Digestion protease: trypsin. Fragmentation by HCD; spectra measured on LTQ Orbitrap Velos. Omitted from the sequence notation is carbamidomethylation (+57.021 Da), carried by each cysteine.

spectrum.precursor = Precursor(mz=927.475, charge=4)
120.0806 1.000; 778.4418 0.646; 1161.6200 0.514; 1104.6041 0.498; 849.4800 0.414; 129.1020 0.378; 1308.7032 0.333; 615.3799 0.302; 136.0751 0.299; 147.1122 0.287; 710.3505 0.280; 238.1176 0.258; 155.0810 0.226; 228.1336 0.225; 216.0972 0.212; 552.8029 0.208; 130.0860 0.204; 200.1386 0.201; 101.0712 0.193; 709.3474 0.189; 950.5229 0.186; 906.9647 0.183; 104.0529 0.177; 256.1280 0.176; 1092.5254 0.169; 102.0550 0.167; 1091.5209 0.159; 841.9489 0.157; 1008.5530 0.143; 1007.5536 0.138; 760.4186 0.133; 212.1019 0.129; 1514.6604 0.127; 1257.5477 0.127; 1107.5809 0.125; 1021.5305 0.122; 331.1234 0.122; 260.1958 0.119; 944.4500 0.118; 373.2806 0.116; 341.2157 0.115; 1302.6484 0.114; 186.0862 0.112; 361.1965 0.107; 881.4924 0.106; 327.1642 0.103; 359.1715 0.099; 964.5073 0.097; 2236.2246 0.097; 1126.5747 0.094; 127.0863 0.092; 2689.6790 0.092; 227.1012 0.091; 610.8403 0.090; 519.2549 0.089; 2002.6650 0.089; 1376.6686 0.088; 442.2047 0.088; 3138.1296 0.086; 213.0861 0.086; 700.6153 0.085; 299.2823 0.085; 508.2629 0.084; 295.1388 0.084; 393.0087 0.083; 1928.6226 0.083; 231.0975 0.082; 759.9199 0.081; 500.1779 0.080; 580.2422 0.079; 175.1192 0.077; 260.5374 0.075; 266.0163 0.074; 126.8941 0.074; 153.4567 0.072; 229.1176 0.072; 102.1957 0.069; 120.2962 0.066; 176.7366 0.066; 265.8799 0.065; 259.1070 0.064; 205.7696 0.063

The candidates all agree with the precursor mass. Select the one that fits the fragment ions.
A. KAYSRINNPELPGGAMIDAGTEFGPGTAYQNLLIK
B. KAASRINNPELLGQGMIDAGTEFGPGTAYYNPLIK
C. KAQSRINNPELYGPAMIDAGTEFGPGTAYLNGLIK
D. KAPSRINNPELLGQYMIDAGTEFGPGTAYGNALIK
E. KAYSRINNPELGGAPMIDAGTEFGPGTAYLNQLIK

Selected: D, KAPSRINNPELLGQYMIDAGTEFGPGTAYGNALIK. Match counts for b and y ions: 6 for A, 5 for B, 4 for C, 17 for D and 7 for E.

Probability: 99%
What each peak is: 101.0712 Q immonium | 102.0550 E immonium | 104.0529 M immonium | 120.0806 F immonium | 127.0863 internal-GP-CO | 129.1020 y1-H2O+ | 130.0860 y1-NH3+ | 136.0751 Y immonium | 147.1122 y1+ | 155.0810 internal-GP | 186.0862 internal-GQ | 200.1386 b2+ | 212.1019 internal-NP | 213.0861 internal-TE-H2O | 227.1012 internal-PE | 228.1336 internal-IN | 229.1176 internal-ID | 231.0975 internal-TE | 238.1176 internal-APS-H2O | 256.1280 internal-APS | 260.1958 y2+ | 327.1642 internal-PGTA | 359.1715 internal-FGPG | 373.2806 y3+ | 552.8029 y11++ | 610.8403 b11++ | 615.3799 y6+ | 759.9199 b14++ | 760.4186 b14++ M+1 | 778.4418 y7+ | 849.4800 y8+ | 881.4924 b8+ | 906.9647 b16++ | 950.5229 y9+ | 1007.5536 y10+ | 1008.5530 y10+ M+1 | 1104.6041 y11+ | 1107.5809 b10+ | 1126.5747 b21-H2O++ | 1161.6200 y12+